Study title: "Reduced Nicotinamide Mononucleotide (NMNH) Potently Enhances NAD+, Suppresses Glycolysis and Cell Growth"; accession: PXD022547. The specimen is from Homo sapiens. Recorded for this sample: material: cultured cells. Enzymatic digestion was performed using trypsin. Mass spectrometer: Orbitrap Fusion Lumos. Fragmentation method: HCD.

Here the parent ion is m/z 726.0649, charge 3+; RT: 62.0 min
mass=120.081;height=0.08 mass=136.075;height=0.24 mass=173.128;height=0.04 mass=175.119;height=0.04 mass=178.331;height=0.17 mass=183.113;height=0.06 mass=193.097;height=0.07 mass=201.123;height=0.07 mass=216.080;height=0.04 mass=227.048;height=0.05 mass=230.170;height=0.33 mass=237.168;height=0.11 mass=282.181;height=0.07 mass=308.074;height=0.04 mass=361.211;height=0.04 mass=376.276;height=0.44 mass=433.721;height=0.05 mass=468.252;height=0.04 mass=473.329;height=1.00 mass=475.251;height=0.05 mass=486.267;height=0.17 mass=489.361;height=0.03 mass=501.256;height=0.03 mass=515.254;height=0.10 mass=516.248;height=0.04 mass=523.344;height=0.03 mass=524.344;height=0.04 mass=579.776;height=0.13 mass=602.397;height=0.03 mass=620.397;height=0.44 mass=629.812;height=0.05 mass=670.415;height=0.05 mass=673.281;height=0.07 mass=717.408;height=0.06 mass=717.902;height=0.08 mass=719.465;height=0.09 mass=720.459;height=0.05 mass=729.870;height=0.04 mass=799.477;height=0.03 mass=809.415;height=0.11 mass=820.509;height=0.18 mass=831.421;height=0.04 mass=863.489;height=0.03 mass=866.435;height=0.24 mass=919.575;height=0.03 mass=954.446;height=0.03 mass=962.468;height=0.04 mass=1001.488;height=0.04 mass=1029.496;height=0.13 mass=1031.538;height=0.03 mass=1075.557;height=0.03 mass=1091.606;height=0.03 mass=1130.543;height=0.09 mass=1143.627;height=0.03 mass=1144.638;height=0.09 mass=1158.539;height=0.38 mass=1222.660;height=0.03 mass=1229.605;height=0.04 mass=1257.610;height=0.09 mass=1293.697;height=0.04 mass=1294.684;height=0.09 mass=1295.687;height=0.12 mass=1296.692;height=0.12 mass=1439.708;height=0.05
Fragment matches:
376.28: y(1)
473.33: y(2)
237.17: y(2)++
620.40: y(3)
719.47: y(4)
820.51: y(5)
919.58: y(6)
486.27: b(4)
809.42: b(7)
866.44: b(8)
433.72: b(8)++
1029.50: b(9)
515.25: b(9)++
1158.54: b(10)
579.78: b(10)++
1257.61: b(11)
468.25: b(4)-H2O
1439.71: b(13)-H2O
1130.54: a(10)
173.13: internal-VT-CO
183.11: internal-VT-H2O
201.12: internal-VT
673.28: internal-PPEGYE
120.08: Imm-F
136.08: Imm-Y
230.17: tag ion
Proposed sequence: ERVTPPEGYEVVTVFPK[TMT6plex]
ID confidence: 0.99
Modified residues: a TMT 6/10/11-plex tag on K17
Formula: C98[13C]4H159N22[15N]O29
Precursor error: -2.3 ppm
Backbone bonds with an ion: 11 of 16
Protein: PDZ and LIM domain protein 1 (PDLIM1, O00151)
Location: 313-329
Order not fixed by the main ion series: E1-T4, P5-E7